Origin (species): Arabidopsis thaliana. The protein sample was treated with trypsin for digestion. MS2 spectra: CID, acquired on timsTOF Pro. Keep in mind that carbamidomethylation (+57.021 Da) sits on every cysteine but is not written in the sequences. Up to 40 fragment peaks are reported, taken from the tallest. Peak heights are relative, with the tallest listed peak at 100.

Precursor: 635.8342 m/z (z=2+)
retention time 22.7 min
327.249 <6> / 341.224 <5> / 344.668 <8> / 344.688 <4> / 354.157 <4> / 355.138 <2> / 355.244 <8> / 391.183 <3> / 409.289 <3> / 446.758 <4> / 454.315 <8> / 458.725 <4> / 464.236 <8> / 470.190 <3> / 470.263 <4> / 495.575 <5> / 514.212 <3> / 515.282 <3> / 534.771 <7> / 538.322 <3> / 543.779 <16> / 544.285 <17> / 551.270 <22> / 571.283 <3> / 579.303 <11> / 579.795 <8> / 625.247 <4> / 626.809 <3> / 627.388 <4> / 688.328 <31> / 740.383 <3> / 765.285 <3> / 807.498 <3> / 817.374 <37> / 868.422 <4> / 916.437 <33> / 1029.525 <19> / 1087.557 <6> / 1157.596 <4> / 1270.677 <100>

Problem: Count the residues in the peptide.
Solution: It has 12 residues.

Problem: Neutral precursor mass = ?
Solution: With 1.00728 as the proton mass, (m/z − 1.00728) × 2 = 1269.654 Da.

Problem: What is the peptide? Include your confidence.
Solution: LAGLVEHSGTMR - 99%

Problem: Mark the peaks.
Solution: precursor (1270.677), y7 (817.374), y8 (916.437), y6 (688.328), y5 (551.270), y9 (1029.525), y10++ isotope (544.285), y10++ (543.779), y11++ (579.303), y4 (464.236), b4 (355.244), y6++ (344.668), y10-H2O++ (534.771), internal-AGLV (341.224), y8++ (458.725), y11 (1157.596)

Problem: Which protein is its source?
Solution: Ubiquitin carboxyl-terminal hydrolase 2 (UBP2, Q8W4N3), residues 893 to 904 (not unique: other genes encoding it, 3).

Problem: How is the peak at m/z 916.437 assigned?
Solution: For m/z 916.437, the assignment is y8: the last 8 residues (VEHSGTMR), charge 1+.

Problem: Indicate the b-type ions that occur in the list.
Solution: b4.